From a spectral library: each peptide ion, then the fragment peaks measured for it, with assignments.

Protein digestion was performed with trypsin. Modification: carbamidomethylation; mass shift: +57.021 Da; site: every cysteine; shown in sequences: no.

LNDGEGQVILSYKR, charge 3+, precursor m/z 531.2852
110.071 12
120.081 63
129.102 57
130.065 10
130.086 17
136.076 100 <immonium Y>
147.113 33
157.134 9
159.076 8
171.113 10
173.129 22
175.119 44 <y1>
183.113 34
185.164 25
186.087 19
187.071 14
187.144 16
199.180 22
200.140 21 <a2>
201.123 15
211.107 26 <b2-NH3>
212.104 12
213.159 11
215.139 15
219.151 17
227.175 13
228.134 44 <b2>
230.077 17
235.144 97
246.155 13
249.160 11
263.139 61
285.155 15 <int(GQV)>
286.166 17
302.097 10 <int(DGE)>
355.159 11
359.217 12
383.155 9 <b4-NH3>
458.731 13
466.272 12
514.267 11
522.281 24
553.308 57 <y4>
571.321 80
596.833 11 <y10++>
625.349 26 <y11++>
666.393 85 <y5>
676.329 10
682.862 30 <y12++>
685.364 61
721.386 9
722.860 9
731.373 15 <y13-NH3++>
739.882 27 <y13++>
779.478 78 <y6>
796.335 9
798.447 84
809.414 9
834.434 12
860.446 13
878.547 50 <y7>
1006.603 11 <y8>
1063.631 24 <y9>
1064.620 13
Confidence: 99%

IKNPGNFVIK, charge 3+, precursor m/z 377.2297
84.045 4
84.081 38 <immonium K-NH3>
86.097 100 <immonium L/I>
87.056 6 <immonium N>
102.055 3
104.053 6
110.071 10
115.087 3
120.081 45 <immonium F>
129.102 49 <y1-H2O>
130.086 14 <y1-NH3>
131.081 6
136.075 11
147.113 30 <y1>
149.023 5
157.133 7
158.092 3
159.076 3
159.092 3
173.128 3
175.119 12
183.149 4
185.091 3
185.128 6
185.165 5
187.143 5
201.123 5
213.086 4
219.149 12
226.118 4
241.658 3
242.186 6 <b2>
243.145 3 <int(KN)>
247.143 7 <b5-NH3++>
251.149 3
260.197 13 <y2>
288.202 4
303.140 3
333.190 4
356.231 5 <b3>
359.264 7 <y3>
361.187 4 <int(NFV)>
379.208 4
387.729 3 <y7++>
413.239 3
436.230 3
448.233 5
457.252 8
500.282 10 <y9-NH3++>
501.298 10
506.268 4
506.345 5
508.797 9 <y9++>
519.269 7
542.273 9
570.334 3
595.323 3
620.381 4 <y5>
657.296 11
677.390 3
757.408 3
774.454 11 <y7>
775.448 4
888.488 3 <y8>
Confidence: 99%

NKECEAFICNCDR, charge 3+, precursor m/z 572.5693
120.081 57 <immonium F>
129.102 20
130.086 4
133.043 10 <immonium C(cam)>
136.076 27
147.113 9
173.128 11
175.119 24 <y1>
197.128 35
201.124 13
215.139 5
217.082 5 <y3-NH3++>
225.123 11
233.166 6
237.123 15
240.134 5 <int(KE-H2O)>
243.143 4 <b2>
245.076 6
249.123 7
251.102 5
258.144 4 <int(KE)>
272.086 5
277.118 10
290.097 11
315.170 6
325.154 5
330.109 6
331.133 4 <b5++>
362.629 9 <y5++>
366.651 6 <b6++>
374.127 9
392.145 40
419.170 5 <y6++>
437.168 14
450.175 9 <y3>
472.147 4
515.757 5
527.210 7
554.219 10
555.214 5
563.800 5
564.217 33 <y4>
630.382 13
659.384 9
661.258 10 <b5>
694.397 5
707.224 13 <y5-NH3>
714.285 4 <b6-H2O>
724.250 100 <y5>
726.247 10
726.399 6
732.298 29 <b6>
745.405 5
772.462 4
816.445 8
837.333 35 <y6>
861.357 4 <b7-H2O>
869.418 6
879.365 29 <b7>
901.515 6
944.506 19
960.491 4
984.404 10 <y7>
1030.491 5
Confidence: 99%

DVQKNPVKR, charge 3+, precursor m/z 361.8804
80.394 2
84.045 8 <immonium Q-NH3>
84.081 30 <immonium K-NH3>
86.097 28
86.249 2
87.056 2 <immonium N>
88.040 14 <a1>
101.072 13 <immonium Q>
110.072 7
112.087 3 <immonium R-NH3>
127.087 8
129.102 64
130.087 8
136.076 3
142.086 3
143.082 14
143.118 7
147.113 17
158.964 3
169.097 8
171.113 2
175.119 33 <y1>
183.113 2
187.108 100 <a2>
191.084 8
211.144 2
214.025 2
215.103 11 <b2>
239.150 7
240.134 12
243.145 2 <int(KN)>
250.171 17 <y4++>
275.641 2
284.841 7
286.188 2 <y2-NH3>
302.298 4
303.215 25 <y2>
312.185 2
313.690 2
317.195 2
323.538 11 <y8+++>
327.202 3
352.185 4
352.685 10
371.239 12 <y6++>
401.224 3
402.281 8 <y3>
417.752 7
418.248 15
426.265 39
426.758 57 <y7-NH3++>
429.257 4
435.271 15 <y7++>
478.794 2
486.248 9
487.273 7
489.794 4
499.337 28 <y4>
502.331 4
503.335 13
567.292 3 <b5-H2O>
585.296 9 <b5>
596.352 4 <y5-NH3>
613.378 18 <y5>
Confidence: 99%